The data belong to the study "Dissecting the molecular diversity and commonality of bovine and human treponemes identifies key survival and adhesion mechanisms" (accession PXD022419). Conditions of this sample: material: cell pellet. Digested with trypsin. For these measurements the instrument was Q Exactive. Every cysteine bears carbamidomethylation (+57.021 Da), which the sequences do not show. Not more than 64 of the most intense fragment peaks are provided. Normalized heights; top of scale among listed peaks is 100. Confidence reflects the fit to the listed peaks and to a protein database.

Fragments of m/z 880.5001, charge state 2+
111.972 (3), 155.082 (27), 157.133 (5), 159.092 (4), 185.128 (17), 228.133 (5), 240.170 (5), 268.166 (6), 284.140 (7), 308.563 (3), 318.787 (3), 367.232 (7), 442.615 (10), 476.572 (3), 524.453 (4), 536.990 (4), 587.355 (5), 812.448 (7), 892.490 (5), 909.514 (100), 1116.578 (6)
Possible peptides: {"IALNGPWVPPQLQQAK": "90%"}
Modified residues: none | Bond coverage: 4 of 15 | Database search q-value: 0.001 | Protein: Autotransporter domain-containing protein (HMPREF9195_01204, A0AA87NRW3) | Position in protein: 205-220
Interpreted peaks: 587.355 = y(5); 812.448 = y(7); 909.514 = y(8); 185.128 = b(2); 892.490 = y(8)-NH3; 157.133 = a(2); 155.082 = int. GP; 228.133 = int. LN; 284.140 = int. PW; 159.092 = imm W